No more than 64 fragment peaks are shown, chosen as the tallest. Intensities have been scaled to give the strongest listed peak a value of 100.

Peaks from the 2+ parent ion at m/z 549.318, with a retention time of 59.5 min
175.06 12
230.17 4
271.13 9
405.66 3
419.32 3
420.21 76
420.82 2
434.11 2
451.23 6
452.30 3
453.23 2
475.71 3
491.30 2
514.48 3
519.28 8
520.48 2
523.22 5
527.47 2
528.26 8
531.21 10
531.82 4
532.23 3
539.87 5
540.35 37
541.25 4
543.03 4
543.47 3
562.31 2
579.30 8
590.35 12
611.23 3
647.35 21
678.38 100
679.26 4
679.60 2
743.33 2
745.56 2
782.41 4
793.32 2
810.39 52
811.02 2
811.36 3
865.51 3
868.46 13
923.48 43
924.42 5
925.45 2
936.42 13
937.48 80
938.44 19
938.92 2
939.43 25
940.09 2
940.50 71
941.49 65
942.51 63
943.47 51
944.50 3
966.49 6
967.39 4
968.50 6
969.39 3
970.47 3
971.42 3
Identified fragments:
678.38 → y6
420.21 → b1
810.39 → b5
923.48 → b6
540.35 → prec-H2O 2+
647.35 → b4
175.06 → y1
590.35 → b3
271.13 → y2-NH3
579.30 → y5
519.28 → b2
451.23 → y3
924.42 → b6 isotope
679.26 → y6 isotope
782.41 → a5
Best match: [+304.2071]-DVAGYLR
P(correct): 0.99
Backbone bonds with an ion: 6 of 6
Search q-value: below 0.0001
Source protein: Uncharacterized protein (KY5_6033, A0A291QH70)
Species: Streptomyces formicae
Measured neutral mass: 1096.621 Da

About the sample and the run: Source species: Streptomyces formicae. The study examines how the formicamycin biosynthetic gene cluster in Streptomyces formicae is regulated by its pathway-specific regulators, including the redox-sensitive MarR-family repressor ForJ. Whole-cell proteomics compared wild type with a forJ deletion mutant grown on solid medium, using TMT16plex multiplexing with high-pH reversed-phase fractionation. The sample: material: whole-cell biomass; medium: SFM agar; time: 5 days growth. Enzymatic digestion was performed using trypsin. MS/MS on Orbitrap Eclipse, fragmentation by CID. Fragment tolerance: 0.5 m/z.